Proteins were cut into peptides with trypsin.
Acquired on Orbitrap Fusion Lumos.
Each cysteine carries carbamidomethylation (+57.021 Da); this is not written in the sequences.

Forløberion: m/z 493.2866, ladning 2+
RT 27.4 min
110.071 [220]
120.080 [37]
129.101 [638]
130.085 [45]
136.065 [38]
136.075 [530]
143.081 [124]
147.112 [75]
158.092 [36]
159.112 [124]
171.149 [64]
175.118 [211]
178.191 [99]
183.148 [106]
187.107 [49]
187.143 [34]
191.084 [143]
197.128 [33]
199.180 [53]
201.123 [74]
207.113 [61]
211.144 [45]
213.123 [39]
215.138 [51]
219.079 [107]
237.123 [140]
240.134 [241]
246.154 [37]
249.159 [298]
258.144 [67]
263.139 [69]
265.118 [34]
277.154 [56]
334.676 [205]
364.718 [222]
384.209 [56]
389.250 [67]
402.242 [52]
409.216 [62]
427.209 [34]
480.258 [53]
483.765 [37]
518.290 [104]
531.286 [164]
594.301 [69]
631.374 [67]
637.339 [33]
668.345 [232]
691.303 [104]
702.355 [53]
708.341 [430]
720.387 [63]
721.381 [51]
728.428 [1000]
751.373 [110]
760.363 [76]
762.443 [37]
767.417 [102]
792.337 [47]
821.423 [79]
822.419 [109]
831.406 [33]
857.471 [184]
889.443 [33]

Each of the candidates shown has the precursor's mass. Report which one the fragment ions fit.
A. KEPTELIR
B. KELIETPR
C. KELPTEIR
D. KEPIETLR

Candidate D, KEPIETLR. Matches (b and y ions) = 6 for A, 5 for B, 6 for C and 8 for D.

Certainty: near certain, 99%
Fragment assignments: 158.09 = y1-NH3; 175.12 = y1; 240.13 = b2-H2O; 258.14 = b2; 364.72 = y6^2; 389.25 = y3; 518.29 = y4; 631.37 = y5; 728.43 = y6; 857.47 = y7